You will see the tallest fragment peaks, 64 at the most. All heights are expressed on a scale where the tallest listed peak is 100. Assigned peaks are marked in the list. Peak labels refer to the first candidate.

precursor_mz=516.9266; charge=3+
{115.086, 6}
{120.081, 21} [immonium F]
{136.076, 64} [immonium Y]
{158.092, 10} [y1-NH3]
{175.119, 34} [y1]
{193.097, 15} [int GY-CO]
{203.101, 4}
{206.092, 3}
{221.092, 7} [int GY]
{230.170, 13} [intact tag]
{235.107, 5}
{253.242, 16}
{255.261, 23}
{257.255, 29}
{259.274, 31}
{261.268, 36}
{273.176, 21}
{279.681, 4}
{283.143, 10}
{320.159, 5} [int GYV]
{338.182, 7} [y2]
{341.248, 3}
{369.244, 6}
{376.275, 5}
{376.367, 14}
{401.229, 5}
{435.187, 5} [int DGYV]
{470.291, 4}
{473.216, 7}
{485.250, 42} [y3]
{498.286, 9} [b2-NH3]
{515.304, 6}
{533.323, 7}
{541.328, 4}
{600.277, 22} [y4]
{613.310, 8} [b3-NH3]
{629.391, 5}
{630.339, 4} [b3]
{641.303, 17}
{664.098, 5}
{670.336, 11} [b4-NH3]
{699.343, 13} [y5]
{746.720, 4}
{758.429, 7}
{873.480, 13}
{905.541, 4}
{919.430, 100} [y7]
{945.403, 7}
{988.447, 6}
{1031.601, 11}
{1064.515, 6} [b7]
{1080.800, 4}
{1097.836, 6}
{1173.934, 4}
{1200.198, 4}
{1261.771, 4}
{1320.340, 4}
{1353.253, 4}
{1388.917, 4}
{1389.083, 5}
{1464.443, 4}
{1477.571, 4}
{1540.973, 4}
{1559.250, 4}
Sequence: (tmt)-REDGYVDFYR
Confidence in the match: very high
Elemental formula: C67[13C]4H102N17[15N]O21
Calculated monoisotopic mass: 1547.7571 Da
Explained intensity: 51%
Cleavages seen: 6 of 9
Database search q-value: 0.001
Protein match: Fibrinogen-related protein (FREP_G1.8, E5KXF1)
Protein positions: 98-107
Residues the ladder does not order: R1-D3, G4-Y5

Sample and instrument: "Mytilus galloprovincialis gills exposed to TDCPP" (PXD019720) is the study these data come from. Sample: Mytilus galloprovincialis. Sample conditions: run type: fraction series; material: gills; mixed conditions: control, solvent control (acetone) and TDCPP 10 µg/L at 7 and 28 days; extract: high pH reversed-phase peptide fraction; fraction: fraction 2. The proteins had been digested by trypsin. The instrument was LTQ Orbitrap Elite.